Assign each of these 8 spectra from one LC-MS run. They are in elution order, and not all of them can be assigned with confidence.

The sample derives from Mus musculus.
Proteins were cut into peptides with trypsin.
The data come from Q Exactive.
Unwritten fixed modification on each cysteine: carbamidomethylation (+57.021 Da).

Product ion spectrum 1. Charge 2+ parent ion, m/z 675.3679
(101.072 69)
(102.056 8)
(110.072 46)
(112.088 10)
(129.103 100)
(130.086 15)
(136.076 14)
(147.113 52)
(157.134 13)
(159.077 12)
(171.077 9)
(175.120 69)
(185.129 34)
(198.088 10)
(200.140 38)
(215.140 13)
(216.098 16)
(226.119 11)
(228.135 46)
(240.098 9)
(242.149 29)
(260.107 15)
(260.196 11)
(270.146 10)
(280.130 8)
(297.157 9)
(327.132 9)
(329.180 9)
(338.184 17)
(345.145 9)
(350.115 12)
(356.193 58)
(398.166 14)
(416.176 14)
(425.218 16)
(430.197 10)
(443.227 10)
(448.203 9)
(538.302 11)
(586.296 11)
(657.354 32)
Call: unidentified
Neutral mass: 1348.721 Da

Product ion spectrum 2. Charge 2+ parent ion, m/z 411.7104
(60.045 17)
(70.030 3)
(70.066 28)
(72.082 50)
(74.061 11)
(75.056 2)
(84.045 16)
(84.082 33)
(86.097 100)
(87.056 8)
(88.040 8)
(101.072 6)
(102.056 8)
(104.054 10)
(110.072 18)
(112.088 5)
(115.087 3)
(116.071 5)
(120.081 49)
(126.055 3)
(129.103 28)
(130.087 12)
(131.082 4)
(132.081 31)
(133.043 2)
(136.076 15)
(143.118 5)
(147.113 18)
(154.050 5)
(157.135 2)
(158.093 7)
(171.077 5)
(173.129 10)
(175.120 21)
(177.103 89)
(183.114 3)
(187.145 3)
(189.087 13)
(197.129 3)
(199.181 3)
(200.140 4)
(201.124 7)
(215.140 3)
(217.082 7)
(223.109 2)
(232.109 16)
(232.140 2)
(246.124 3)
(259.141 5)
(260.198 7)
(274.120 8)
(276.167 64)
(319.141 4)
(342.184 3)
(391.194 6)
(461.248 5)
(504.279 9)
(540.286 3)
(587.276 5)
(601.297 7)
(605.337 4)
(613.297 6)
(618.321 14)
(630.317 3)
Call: no confident match
Neutral mass: 821.406 Da

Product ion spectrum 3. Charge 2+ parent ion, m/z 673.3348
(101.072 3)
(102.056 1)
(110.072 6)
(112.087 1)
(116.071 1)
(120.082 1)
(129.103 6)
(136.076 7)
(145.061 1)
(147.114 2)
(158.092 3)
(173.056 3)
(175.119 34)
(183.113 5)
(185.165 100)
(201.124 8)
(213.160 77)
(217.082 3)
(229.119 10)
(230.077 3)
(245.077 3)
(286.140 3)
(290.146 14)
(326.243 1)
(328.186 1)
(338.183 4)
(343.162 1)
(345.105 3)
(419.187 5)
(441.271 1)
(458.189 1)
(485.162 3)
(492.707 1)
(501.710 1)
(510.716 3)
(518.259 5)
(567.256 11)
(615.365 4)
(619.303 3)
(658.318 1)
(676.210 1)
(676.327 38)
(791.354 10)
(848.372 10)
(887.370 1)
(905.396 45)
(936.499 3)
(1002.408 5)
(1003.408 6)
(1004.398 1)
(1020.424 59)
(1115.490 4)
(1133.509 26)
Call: not identified
Neutral mass: 1344.655 Da

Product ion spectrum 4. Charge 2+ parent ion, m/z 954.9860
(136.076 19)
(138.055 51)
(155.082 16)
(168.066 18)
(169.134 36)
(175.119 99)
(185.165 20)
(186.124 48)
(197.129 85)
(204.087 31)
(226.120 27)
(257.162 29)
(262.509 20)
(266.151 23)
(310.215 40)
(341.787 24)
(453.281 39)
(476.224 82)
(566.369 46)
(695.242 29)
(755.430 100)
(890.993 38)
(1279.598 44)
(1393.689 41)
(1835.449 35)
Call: not identified
Neutral mass: 1907.957 Da

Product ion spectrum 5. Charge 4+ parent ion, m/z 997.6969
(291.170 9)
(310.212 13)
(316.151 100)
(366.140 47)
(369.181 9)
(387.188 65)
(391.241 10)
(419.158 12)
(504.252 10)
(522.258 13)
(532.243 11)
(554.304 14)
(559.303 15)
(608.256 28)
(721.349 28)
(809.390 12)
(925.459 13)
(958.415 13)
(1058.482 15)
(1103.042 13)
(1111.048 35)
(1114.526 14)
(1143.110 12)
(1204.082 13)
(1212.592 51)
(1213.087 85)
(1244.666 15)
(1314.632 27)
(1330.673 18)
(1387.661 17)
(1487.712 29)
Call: unknown
Neutral mass: 3986.758 Da

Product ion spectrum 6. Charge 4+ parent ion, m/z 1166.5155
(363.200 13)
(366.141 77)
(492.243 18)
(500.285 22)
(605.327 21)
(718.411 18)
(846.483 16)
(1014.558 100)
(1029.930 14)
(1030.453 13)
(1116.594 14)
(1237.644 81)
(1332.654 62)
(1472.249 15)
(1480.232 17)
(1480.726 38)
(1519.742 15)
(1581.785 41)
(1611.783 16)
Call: no reliable match
Neutral mass: 4662.033 Da

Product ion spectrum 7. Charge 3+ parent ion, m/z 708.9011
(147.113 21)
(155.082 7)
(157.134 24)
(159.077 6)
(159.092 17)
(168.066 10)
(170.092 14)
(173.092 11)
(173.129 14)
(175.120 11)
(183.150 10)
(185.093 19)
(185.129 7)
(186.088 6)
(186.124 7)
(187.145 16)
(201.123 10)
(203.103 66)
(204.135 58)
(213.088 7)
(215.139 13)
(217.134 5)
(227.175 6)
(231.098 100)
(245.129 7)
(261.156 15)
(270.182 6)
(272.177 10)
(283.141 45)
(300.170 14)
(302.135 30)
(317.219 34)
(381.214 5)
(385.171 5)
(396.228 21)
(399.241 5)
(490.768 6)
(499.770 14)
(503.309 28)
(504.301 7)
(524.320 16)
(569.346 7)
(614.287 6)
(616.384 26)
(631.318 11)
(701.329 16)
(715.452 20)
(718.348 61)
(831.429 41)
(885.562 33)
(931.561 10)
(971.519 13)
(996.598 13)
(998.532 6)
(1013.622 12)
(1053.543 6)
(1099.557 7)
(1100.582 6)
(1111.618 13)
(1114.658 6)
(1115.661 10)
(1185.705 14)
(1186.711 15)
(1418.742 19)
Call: none found
Neutral mass: 2123.681 Da

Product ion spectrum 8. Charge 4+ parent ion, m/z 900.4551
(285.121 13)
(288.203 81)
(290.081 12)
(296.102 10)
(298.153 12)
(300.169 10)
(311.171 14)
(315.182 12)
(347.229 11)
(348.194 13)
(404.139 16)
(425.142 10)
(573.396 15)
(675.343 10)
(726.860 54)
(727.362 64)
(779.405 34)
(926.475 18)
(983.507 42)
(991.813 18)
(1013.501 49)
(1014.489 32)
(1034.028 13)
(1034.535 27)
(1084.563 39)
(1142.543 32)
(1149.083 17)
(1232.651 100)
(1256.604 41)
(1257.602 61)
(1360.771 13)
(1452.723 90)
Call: unassigned
Neutral mass: 3597.791 Da